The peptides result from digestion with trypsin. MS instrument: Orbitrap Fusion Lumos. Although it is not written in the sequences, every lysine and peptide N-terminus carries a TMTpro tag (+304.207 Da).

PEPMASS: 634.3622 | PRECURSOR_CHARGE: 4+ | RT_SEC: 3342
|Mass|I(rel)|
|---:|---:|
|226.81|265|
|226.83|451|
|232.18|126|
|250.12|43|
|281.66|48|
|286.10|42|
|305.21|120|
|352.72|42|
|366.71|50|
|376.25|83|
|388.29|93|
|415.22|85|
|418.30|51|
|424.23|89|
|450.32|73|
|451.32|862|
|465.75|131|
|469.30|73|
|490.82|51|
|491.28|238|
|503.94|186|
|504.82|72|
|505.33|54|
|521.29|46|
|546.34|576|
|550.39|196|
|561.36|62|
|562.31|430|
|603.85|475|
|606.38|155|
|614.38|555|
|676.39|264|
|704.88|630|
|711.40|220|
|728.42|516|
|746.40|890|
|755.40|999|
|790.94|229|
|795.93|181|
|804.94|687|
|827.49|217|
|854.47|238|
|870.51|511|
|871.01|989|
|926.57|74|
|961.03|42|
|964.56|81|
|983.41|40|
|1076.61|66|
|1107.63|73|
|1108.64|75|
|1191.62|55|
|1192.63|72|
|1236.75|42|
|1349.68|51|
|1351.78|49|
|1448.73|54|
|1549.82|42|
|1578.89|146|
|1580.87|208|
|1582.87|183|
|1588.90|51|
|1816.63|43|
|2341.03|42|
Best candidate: GEAPKDSDTVVVNYK (0.99)
Mods: only the fixed ones | Calculated mass: 2533.4210 Da | Share of listed intensity explained: 58% | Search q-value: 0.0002
Annotation:
mz,ion
305.21,cleaved tag
415.22,int DTVV
451.32,y1
491.28,b2
546.34,b5 2+
562.31,b3
603.85,b6 2+
614.38,y2
704.88,b8 2+
711.40,y3-NH3
728.42,y3
746.40,b9-H2O 2+
755.40,b9 2+
795.93,b10-H2O 2+
804.94,b10 2+
827.49,y4
854.47,b11 2+
926.57,y5
961.03,b13 2+